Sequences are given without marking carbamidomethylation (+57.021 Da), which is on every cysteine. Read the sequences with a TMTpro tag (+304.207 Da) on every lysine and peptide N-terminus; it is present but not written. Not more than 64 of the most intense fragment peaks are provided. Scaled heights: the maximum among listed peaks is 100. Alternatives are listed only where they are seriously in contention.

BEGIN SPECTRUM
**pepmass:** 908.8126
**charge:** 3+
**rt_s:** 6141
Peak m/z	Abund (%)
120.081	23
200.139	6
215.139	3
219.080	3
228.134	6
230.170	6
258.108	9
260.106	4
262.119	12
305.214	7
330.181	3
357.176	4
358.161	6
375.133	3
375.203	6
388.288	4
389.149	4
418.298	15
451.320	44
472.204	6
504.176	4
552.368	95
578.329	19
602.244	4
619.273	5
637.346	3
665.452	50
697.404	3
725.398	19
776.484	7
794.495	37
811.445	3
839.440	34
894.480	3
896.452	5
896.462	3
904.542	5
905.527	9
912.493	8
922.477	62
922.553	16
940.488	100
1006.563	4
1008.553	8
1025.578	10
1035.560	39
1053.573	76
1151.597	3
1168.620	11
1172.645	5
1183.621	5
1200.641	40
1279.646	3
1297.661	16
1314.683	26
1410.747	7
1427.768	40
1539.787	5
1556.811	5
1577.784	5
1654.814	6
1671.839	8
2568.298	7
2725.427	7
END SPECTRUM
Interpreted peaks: 451.320 = y1 +K, 552.368 = y2 +T, 665.452 = y3 +I, 794.495 = y4 +E, 922.553 = y5 +Q, 1168.620 = y7 +DM, 1297.661 = y8 +E, 1410.747 = y9 +L, 418.298 = b1 +L, 578.329 = b2 +C, 725.398 = b3 +F, 839.440 = b4 +N, 940.488 = b5 +T, 1053.573 = b6 +L, 1200.641 = b7 +F, 1314.683 = b8 +N, 1427.768 = b9 +L, 1556.811 = b10 +E, 1671.839 = b11 +D, 776.484 = y4-H2O, 904.542 = y5-H2O, 905.527 = y5-NH3, 1151.597 = y7-NH3, 1279.646 = y8-H2O, 922.477 = b5-H2O, 1035.560 = b6-H2O, 1183.621 = b7-NH3, 1539.787 = b10-NH3, 1654.814 = b11-NH3, 697.404 = a3, 811.445 = a4, 912.493 = a5, 1025.578 = a6, 1172.645 = a7, 200.139 = int NL-CO, 215.139 = int TL, 228.134 = int NL, 258.108 = int QE, 260.106 = int MQ, 262.119 = int FN, 357.176 = int NLE, 358.161 = int LED, 375.133 = int DMQ, 375.203 = int LFN, 389.149 = int MQE, 472.204 = int NLED, 504.176 = int EDMQ, 120.081 = immonium F, 305.214 = cleaved tag
Leading candidate: LCFNTLFNLEDMQEITK
Posterior probability: 0.99
PTMs: only the fixed ones
Formula: C109[13C]14H196N24[15N]4O36S2
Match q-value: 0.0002
Protein: Protein NDRG4 (Ndrg4, Q9Z2L9)
Position in protein: 45-61
Species: Rattus norvegicus
Observed mass: 2723.416 Da
Residues whose order the peaks leave open: none

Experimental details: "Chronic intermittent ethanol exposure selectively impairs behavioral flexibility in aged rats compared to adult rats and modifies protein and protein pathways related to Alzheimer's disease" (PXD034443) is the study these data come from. Organism(s): Rattus norvegicus. Sample conditions: material: hippocampus; time: young adult (8 weeks old at start); tmt mix: ethanol gavage and water gavage rats; fraction: 13. Digested with trypsin. Spectra were acquired on Q Exactive HF.